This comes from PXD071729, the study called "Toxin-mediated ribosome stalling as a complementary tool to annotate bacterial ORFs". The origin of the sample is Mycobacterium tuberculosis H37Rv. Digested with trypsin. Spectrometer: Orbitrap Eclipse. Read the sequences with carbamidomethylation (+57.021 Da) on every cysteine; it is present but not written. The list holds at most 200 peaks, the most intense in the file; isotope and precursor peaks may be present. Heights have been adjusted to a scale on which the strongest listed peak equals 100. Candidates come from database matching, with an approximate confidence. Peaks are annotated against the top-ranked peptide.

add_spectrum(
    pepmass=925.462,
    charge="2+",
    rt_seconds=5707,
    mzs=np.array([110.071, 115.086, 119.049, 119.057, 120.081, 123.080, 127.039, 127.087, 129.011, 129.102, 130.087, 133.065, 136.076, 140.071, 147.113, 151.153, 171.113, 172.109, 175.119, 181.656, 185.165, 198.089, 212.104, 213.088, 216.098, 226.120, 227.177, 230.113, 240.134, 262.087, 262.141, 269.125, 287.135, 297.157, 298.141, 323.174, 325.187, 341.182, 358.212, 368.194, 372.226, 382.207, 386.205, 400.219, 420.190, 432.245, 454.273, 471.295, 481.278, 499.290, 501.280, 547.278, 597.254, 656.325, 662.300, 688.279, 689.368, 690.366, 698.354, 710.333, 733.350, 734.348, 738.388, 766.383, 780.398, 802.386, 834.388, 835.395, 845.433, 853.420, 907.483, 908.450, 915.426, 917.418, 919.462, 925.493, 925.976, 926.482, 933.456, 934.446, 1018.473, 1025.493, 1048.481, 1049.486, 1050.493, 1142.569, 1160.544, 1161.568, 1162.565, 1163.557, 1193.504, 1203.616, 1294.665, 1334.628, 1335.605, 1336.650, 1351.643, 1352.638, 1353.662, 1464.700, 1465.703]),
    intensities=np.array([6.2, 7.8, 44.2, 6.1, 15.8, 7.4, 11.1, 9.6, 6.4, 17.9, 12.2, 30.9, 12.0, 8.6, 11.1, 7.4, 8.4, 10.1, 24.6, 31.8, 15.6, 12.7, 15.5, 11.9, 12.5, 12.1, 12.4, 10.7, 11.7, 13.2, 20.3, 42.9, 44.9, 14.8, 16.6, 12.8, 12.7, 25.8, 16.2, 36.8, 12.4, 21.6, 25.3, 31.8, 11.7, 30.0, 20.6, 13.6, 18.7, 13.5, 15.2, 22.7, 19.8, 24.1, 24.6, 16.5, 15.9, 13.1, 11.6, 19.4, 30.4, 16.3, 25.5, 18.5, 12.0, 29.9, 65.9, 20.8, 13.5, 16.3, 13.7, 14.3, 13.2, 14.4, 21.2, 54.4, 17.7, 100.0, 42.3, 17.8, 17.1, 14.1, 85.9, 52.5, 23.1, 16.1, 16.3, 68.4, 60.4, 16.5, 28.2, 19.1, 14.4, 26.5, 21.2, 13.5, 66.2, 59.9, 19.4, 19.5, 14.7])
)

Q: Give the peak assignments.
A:
129.102	a2
130.087	y1-NH3
147.113	y1
198.089	int GGT-H2O
212.104	int GTA-H2O
216.098	int GGT
230.113	int GTA
262.141	y2
287.135	int GGTA
297.157	b4-H2O
358.212	a5
368.194	b5-H2O
386.205	b5
432.245	y4
471.295	a6
481.278	b6-H2O
499.290	b6
547.278	y5
662.300	y6
689.368	b7
690.366	b7 13C
834.388	y8
835.395	y8 13C
933.456	y9
1048.481	y10
1049.486	y10 13C
1050.493	y10 13C2
1161.568	y11
1162.565	y11 13C
1334.628	y12-NH3
1351.643	y12
1352.638	y12 13C

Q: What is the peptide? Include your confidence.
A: VGGTALW(kyn)LDVTADDAVDK
Conf.: 90%

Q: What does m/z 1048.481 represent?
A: The identity of the m/z 1048.481 peak is y10: the last 10 residues (DVTADDAVDK), charge 1+.

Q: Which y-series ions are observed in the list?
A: y1, y2, y4, y5, y6, y8, y9, y10, y11 and y12.

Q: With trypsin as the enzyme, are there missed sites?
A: Zero missed sites.